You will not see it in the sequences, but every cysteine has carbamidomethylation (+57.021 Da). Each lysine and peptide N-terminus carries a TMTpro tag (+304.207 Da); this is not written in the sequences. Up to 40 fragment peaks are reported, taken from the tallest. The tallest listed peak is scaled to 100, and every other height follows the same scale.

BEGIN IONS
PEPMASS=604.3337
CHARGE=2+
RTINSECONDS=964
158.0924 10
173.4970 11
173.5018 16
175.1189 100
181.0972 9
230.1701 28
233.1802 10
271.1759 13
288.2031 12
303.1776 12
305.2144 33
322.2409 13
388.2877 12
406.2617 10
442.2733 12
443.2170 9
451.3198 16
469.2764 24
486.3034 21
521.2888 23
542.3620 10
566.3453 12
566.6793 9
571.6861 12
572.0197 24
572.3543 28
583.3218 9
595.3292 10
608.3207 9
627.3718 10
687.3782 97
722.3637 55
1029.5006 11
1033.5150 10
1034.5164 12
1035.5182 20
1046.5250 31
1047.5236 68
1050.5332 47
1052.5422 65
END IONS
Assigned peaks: {"175.1189": "y1", "288.2031": "y2", "486.3034": "y4", "687.3782": "y6", "406.2617": "b1", "521.2888": "b2", "608.3207": "b3", "722.3637": "b4", "158.0924": "y1-NH3", "271.1759": "y2-NH3", "469.2764": "y4-NH3", "583.3218": "y5-NH3", "595.3292": "precursor-H2O++", "305.2144": "whole tag"}
Sequence: TDSNPTLR
Assignment confidence: 99%
Competing matches: n/a
Modifications: only the fixed ones | Elemental formula: C44[13C]7H87N13[15N]2O18 | Precursor mass error: -0.0 ppm | Bonds covered: 6 of 7 | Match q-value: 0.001 | From protein: F-box only protein 11 (Fbxo11, Q7TSL3) | Position in protein: 632-639 | Organism: Rattus norvegicus | Residues the ladder does not order: P5-T6

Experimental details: The sample was taken from Rattus norvegicus. Experimental condition: material: whole brain. Cleaved with trypsin. Setup: Orbitrap Fusion, HCD.